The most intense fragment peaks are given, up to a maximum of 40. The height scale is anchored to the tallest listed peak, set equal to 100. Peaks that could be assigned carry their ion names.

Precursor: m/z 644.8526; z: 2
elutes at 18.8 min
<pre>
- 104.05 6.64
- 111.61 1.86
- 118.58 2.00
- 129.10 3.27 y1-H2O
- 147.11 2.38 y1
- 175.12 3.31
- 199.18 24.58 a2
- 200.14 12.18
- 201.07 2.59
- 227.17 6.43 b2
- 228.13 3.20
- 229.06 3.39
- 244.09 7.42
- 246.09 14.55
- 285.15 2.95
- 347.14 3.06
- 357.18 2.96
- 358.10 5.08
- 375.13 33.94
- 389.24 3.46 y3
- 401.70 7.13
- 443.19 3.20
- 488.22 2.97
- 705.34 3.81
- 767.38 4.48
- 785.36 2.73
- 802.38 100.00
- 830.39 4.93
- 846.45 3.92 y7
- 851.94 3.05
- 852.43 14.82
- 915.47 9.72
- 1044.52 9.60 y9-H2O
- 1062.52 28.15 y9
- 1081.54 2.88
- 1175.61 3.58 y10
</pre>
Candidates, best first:
#1 IISENETLLEK, very strong
Modified residues: none | Calculated mass: 1287.6922 Da | Mass error: -1.2 ppm | Matched intensity: 24% | Bond coverage: 5 of 10 | Species: Eubacterium maltosivorans

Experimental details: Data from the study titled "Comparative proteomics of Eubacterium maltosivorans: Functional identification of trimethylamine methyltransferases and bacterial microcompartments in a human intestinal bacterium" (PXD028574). The sample was taken from Eubacterium maltosivorans. Conditions of this sample: material: cells; medium: basal medium with 2.5 g/L peptone and 2.5 g/L yeast extract; time: late exponential phase. Proteolysis was carried out with trypsin. Data were collected with HCD fragmentation on Orbitrap Exploris 480.